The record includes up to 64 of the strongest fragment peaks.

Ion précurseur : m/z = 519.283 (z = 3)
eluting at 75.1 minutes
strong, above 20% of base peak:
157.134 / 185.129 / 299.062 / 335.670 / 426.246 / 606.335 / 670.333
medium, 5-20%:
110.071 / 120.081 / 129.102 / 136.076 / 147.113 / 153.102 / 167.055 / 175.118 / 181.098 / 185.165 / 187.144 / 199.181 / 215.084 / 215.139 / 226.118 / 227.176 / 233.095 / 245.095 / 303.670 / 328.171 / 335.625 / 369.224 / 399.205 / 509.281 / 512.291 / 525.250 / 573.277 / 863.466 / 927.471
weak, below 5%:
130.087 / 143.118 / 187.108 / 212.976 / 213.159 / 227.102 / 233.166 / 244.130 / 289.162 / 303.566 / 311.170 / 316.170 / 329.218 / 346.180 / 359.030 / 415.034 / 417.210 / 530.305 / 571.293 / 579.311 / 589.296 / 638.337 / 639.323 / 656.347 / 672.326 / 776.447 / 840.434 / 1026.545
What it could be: {"AIMTLVSGIPM(+15.99)GPPR": 0.99}
Modifications: oxidation on M11; Molecular formula: C68H118N18O19S2; Matched intensity: 72%; Bond coverage: 11 of 14; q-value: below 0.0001; Species: Bos taurus
Peak assignments: 157.134: a_2; 175.118: y_1; 185.129: b_2; 185.165: internal-LV-CO; 187.108: internal-VS; 187.144: internal-TL-CO; 213.159: internal-LV; 215.084: internal-MT-H2O; 215.139: internal-TL; 226.118: internal-VSG-H2O; 233.095: internal-MT; 244.130: internal-VSG; 245.095: internal-PM(+15.99); 303.670: y_6-CH4SO^2+; 316.170: b_3; 328.171: internal-IMT-H2O; 335.670: y_6^2+; 346.180: internal-IMT; 369.224: y_3; 399.205: b_4-H2O; 417.210: b_4; 426.246: y_4; 509.281: y_5-CH4SO; 512.291: b_5-H2O; 530.305: b_5; 573.277: y_5; 606.335: y_6-CH4SO; 670.333: y_6; 840.434: y_8; 927.471: y_9; 1026.545: y_10

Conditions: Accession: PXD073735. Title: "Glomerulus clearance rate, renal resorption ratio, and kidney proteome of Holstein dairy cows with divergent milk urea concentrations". Sample from Bos taurus. Experimental condition: strain: German Holstein; material: kidney cortex and medulla; medium: total mixed ration, 15% crude protein. Proteolysis was carried out with trypsin. Instrument | Q Exactive HF.